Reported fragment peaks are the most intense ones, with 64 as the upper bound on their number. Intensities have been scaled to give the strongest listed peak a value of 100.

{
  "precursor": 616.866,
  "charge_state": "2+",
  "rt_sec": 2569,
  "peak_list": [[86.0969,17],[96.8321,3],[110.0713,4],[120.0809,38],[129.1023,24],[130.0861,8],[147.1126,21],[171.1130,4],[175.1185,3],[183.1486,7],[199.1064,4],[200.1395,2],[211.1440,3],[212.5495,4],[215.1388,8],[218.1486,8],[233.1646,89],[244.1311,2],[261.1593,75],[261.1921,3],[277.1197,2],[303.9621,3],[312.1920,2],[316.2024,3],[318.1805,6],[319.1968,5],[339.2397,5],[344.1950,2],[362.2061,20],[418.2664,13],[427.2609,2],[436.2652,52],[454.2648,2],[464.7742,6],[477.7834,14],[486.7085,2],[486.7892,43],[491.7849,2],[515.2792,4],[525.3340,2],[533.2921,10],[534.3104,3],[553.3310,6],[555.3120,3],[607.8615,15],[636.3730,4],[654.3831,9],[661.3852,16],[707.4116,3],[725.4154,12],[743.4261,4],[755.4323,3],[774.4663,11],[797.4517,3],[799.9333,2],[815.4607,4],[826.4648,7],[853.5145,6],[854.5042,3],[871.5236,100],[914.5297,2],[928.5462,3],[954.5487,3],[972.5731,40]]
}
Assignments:
147.1126,y1
218.1486,y2
319.1968,y3
418.2664,y4
533.2921,y5
661.3852,y6
774.4663,y7
871.5236,y8
436.2652,y8^2+
972.5731,y9
486.7892,y9^2+
261.1593,b2
362.2061,b3
815.4607,b7
914.5297,b8
129.1023,y1-18
130.0861,y1-17
200.1395,y2-18
515.2792,y5-18
853.5145,y8-18
854.5042,y8-17
427.2609,y8-18^2+
954.5487,y9-18
477.7834,y9-18^2+
344.1950,b3-18
797.4517,b7-18
233.1646,a2
607.8615,prec-18^2+
171.1130,int(TP-28)
183.1486,int(PL-28)
199.1064,int(TP)
211.1440,int(PL)
215.1388,int(LT)
244.1311,int(KD)
312.1920,int(LTP)
339.2397,int(PLK)
454.2648,int(PLKD)
553.3310,int(PLKDV)
654.3831,int(PLKDVT)
86.0969,imm L/I
120.0809,imm F
Likeliest peptide: FLTPLKDVTAK
Match confidence: firm, 99%
Molecular formula: C58H97N13O16
Cleavages seen: 9 of 10
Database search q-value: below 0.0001
From protein: Titin (Ttn, A2ASS6)
Protein's organism: Mus musculus
Order not shown by the fragments: F1-L2

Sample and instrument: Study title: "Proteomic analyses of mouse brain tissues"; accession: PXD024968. The specimen is from Mus musculus. The protein sample was treated with trypsin for digestion. Spectra were acquired by HCD fragmentation; the instrument was Q Exactive HF.